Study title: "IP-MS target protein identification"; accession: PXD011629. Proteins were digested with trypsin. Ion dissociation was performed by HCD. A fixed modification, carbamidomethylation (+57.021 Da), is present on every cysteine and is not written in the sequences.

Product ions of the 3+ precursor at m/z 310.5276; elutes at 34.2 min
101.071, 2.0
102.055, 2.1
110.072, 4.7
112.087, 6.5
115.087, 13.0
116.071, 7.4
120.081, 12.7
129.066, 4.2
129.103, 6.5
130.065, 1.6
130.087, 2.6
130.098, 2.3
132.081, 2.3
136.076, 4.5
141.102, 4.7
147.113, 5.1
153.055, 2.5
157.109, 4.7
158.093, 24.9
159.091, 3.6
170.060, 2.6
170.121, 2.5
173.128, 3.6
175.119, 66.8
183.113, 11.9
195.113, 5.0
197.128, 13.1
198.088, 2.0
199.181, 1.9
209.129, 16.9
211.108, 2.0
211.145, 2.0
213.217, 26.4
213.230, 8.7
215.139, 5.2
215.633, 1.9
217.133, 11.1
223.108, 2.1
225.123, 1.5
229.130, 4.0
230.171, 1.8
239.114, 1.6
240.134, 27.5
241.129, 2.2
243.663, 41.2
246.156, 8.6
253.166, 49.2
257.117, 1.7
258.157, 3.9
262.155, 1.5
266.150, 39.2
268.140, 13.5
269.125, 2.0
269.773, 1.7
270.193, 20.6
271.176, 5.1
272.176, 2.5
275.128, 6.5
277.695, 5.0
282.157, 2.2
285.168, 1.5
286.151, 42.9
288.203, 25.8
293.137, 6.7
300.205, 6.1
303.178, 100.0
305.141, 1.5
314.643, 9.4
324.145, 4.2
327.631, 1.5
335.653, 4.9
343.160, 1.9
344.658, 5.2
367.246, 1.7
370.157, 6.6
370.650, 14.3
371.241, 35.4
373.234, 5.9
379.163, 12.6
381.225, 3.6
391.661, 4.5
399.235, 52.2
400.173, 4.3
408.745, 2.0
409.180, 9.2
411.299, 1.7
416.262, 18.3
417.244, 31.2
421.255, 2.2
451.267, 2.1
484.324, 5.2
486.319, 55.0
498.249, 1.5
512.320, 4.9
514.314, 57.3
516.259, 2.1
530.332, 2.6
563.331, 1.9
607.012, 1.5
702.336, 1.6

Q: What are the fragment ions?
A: 175.119 -> y1 +R, 246.156 -> y2 +A, 303.178 -> y3 +G, 416.262 -> y4 +L, 563.331 -> y5 +F, 408.745 -> y7(2+) +RP, 270.193 -> b2 +LR, 367.246 -> b3 +P, 514.314 -> b4 +F, 157.109 -> y1-H2O, 158.093 -> y1-NH3, 229.130 -> y2-NH3, 285.168 -> y3-H2O, 286.151 -> y3-NH3, 399.235 -> y4-NH3, 253.166 -> b2-NH3, 486.319 -> a4, 101.071 -> int(GA-CO), 129.066 -> int(GA), 112.087 -> R-NH3 immonium, 120.081 -> F immonium

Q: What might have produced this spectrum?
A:
* LRPFLGAR: almost certain, 99%